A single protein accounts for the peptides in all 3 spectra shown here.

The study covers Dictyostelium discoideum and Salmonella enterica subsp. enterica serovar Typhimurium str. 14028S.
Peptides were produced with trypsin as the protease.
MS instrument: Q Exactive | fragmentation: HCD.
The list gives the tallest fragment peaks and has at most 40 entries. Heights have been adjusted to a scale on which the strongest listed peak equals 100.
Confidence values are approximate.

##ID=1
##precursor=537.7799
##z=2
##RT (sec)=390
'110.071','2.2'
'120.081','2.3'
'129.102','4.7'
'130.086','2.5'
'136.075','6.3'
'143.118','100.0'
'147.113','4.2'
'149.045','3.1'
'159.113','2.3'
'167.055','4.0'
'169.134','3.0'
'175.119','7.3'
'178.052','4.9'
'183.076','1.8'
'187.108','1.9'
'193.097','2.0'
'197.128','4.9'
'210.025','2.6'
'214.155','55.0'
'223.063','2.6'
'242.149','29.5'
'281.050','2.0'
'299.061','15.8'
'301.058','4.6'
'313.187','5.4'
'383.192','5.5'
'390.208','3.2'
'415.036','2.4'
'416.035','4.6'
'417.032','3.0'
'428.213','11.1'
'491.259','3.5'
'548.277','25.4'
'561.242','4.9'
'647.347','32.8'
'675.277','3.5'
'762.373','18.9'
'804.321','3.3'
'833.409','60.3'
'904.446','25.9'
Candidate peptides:
1. [+57.0215]-LAADVGTGSAR (prob. 85%)
2. another sequence or form (prob. 15%)
Peak assignments:
143.118: a1
833.409: y9
214.155: a2
647.347: y7
242.149: b2
904.446: y10
548.277: y6
762.373: y8
428.213: b4
175.119: y1
313.187: b3
491.259: y5
390.208: y4

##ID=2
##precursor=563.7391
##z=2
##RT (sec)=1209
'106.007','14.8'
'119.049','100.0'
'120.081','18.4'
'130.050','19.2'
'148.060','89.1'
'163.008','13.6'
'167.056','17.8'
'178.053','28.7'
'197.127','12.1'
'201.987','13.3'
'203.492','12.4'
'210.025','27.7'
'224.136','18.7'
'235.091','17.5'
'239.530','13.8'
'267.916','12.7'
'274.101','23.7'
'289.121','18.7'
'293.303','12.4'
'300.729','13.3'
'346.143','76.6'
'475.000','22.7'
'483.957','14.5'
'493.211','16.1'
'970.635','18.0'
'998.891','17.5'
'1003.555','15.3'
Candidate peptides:
1. [+27.9949]-LM[+15.9949]GFEGGVGSE (prob. 90%)
Peak assignments:
148.060: y1
346.143: b3
274.101: y3-H2O
130.050: y1-H2O
289.121: b2
120.081: F immonium
235.091: y2
493.211: b4

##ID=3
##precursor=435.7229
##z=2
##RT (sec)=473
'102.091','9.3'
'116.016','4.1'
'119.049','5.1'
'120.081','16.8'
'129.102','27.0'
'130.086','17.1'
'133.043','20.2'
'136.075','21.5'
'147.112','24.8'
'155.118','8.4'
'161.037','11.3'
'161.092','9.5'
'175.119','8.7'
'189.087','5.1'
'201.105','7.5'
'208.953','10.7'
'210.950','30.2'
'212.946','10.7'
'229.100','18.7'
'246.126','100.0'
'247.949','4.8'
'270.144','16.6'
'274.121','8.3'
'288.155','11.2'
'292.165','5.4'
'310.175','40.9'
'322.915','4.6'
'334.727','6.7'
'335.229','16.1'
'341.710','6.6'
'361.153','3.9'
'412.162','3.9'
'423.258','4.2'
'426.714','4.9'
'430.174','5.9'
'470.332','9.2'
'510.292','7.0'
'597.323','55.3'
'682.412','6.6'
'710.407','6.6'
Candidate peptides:
1. C[+57.0215]ISSIYK (prob. 99%)
Peak assignments:
246.126: a2
597.323: y5
310.175: y2
129.102: y1-H2O
147.112: y1
136.075: Y immonium
133.043: a1
130.086: y1-NH3
270.144: int. ISS-H2O
288.155: int. ISS
274.121: b2
510.292: y4
710.407: y6
430.174: b4-H2O
292.165: y2-H2O
426.714: parent-H2O++
423.258: y3
361.153: b3

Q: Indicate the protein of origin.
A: Mitochondrial substrate carrier family protein ancA (ancA, O97470, Dictyostelium discoideum).

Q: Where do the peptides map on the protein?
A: LAADVGTGSAR (144-154), CISSIYK (162-168), LMGFEGGVGSE (299-309).

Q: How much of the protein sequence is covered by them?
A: 9%, that is 29 of 309 residues.